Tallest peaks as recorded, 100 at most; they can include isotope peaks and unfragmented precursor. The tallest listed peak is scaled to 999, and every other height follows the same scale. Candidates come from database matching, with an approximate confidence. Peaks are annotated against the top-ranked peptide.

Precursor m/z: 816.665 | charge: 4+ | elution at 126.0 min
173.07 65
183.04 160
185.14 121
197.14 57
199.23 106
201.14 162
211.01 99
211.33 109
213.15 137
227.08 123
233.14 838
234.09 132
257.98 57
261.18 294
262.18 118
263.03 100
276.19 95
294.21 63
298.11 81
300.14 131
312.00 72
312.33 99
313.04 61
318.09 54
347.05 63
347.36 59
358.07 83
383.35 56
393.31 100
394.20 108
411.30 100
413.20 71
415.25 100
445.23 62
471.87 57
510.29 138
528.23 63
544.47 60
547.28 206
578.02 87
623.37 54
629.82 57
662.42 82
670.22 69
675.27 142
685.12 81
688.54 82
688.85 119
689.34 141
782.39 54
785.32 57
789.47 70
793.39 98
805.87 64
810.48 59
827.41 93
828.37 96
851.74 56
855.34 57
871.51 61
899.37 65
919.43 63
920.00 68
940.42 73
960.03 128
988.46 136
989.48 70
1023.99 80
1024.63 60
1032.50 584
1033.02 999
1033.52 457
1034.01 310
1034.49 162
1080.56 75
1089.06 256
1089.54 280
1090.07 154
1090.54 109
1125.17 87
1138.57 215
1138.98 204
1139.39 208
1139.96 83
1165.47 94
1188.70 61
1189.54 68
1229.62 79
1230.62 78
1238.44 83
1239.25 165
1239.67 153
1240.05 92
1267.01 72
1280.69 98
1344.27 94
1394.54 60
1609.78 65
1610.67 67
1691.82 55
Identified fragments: 276.19 y2+, 347.05 y3+, 547.28 y5+, 662.42 y6+, 793.39 y7+, 940.42 y8+, 1165.47 y10+, 1394.54 y12+, 1609.78 y14+, 919.43 y16++, 1032.50 y18++, 1089.06 y19++, 1138.57 y20++, 1238.44 y22++, 261.18 b2+, 675.27 b6+, 988.46 b9+, 828.37 b15++, 1691.82 y15-NH3+, 1229.62 y22-H2O++, 358.07 b3-H2O+, 233.14 a2+, 989.48 b9+ isotope, 1610.67 y14+ isotope
Peptide matches:
* LFDSDPITVVLPEEVSKDNPKFMDTVAEK | 99%
PTMs: none; Molecular formula: C146H231N33O49S; Monoisotopic mass: 3262.6319 Da; Backbone bonds with an ion: 16 of 28; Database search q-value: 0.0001; Protein: Clusterin (Clu, Q06890); Protein positions: 408-436; Protein's organism: Mus musculus; Measured neutral mass: 3262.631 Da

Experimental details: The origin of the sample is Mus musculus. The digestion used trypsin. Fragment m/z values are accurate only to about 0.5.